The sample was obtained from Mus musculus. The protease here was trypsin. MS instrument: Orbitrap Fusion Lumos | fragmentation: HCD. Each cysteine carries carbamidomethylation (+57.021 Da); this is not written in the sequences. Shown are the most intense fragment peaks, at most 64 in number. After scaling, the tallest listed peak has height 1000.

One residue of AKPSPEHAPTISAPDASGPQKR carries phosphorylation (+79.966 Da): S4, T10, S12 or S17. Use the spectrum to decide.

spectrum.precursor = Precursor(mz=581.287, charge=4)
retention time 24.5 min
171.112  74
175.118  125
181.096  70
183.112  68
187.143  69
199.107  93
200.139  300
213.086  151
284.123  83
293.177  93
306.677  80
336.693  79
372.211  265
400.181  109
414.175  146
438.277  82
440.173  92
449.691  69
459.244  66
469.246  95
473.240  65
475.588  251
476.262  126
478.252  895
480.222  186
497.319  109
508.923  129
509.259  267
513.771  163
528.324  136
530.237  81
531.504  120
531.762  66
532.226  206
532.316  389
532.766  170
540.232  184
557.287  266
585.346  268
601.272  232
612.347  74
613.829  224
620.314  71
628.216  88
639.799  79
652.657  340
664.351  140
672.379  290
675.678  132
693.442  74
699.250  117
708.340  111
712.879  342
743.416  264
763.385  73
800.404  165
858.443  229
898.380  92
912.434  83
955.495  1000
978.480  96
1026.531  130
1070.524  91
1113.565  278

b7++ at 414.175, y14+++ at 475.588 and y14++ at 712.879 can be matched with the modification on S4, but not with it on T10. ion(s): y11++ at 557.287, y14++ at 712.879 and y11 at 1113.565 | fits: S4 | does not fit: S12. The observation of y9++ at 478.252, y14++ at 712.879 and y9 at 955.495 is consistent with S4 and inconsistent with S17. Assigned site S4: AKPS[Phospho]PEHAPTISAPDASGPQKR.

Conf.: very strong
Ion assignments: int(PT-CO) 171.112, y1 175.118, int(PT-H2O) 181.096, b2-NH3 183.112, int(PT) 199.107, b2 200.139, int(PD) 213.086, int(APD) 284.123, y5++ 293.177, y6++ 336.693, y7++ 372.211, b7++ 414.175, b8++ 449.691, y9-H2O++ 469.246, y14+++ 475.588, y9++ 478.252, y10++ 513.771, y4 528.324, y20++++ 531.504, b10-NH3++ 540.232, y11++ 557.287, y5 585.346, y12++ 613.829, y18+++ 620.314, int(PS[Phospho]PEH) 628.216, b12-H2O++ 639.799, y13++ 664.351, y6 672.379, int(PS[Phospho]PEHA) 699.250, y20+++ 708.340, y14++ 712.879, y7 743.416, b8-H3PO4 800.404, y8 858.443, b8 898.380, y9 955.495, y10 1026.531, y11 1113.565